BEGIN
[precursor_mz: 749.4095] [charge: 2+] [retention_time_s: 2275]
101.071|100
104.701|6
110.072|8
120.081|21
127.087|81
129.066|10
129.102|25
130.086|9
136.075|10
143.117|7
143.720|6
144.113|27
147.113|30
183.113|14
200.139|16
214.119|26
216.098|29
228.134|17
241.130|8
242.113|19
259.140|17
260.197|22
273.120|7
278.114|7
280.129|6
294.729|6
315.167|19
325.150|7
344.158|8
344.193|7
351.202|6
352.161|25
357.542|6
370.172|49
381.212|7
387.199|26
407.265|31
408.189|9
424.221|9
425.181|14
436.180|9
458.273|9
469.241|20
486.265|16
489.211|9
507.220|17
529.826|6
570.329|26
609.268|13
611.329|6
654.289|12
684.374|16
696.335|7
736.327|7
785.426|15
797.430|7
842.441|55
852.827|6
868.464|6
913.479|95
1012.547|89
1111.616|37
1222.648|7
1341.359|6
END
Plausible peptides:
* [Carbamyl]-KSQVVAGTNYFIK (95%)
Calculated mass: 1496.7987 Da
Share of listed intensity explained: 74%
From protein: Cystatin-B (CSTB, P04080)
Protein's organism: Homo sapiens
Order taken from the database: K1-S2
Interpreted peaks:
y1 147.11
y2 260.20
y3 407.27
y4 570.33
y5 684.37
y6 785.43
y7 842.44
y8 913.48
y9 1012.55
y10 1111.62
b2 259.14
b3 387.20
b4 486.27
y1-H2O 129.10
y1-NH3 130.09
y11-NH3 1222.65
y11-H2O²⁺ 611.33
b2-H2O 241.13
b2-NH3 242.11
b3-NH3 370.17
b4-NH3 469.24
a1 144.11
a4 458.27
AG internal 129.07
QV-CO internal 200.14
SQ internal 216.10
QV internal 228.13
GTN internal 273.12
NY internal 278.11
SQV internal 315.17
AGTN internal 344.16
YFI internal 424.22
NYF internal 425.18
GTNY internal 436.18
Imm-Q 101.07
Imm-F 120.08
Imm-Y 136.08

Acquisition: The sample under study is from Homo sapiens. Sample details: clinical group: histologically normal; time: adult; material: esophagus; extract: basic reversed-phase peptide fractionation; method: basic reversed-phase fractionation, LTQ Orbitrap Velos; fraction: 22. The fragments were produced by HCD.